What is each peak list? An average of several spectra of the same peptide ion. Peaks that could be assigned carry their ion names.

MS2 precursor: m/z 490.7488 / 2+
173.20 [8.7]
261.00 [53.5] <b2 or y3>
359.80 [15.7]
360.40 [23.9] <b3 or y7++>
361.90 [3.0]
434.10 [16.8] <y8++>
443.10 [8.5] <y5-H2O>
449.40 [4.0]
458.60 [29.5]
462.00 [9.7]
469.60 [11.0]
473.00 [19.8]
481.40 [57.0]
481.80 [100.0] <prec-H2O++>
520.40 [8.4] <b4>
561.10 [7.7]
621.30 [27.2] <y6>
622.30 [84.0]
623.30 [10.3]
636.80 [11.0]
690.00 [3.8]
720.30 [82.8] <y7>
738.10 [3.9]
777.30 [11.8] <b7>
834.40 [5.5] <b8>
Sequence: IM(ox)VC(cam)LSGGK, 99%
Elemental formula: C40H73N11O13S2 | Share of listed intensity explained: 55% | Backbone bonds with an ion: 6 of 8 | Source protein: tRNA-cytidine(32) 2-sulfurtransferase (ttcA, P76055) | Position in protein: 42-50

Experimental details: Source organism: Escherichia coli. Fragmentation mode: CID. MS2 resolution: low (0.5 m/z tolerance).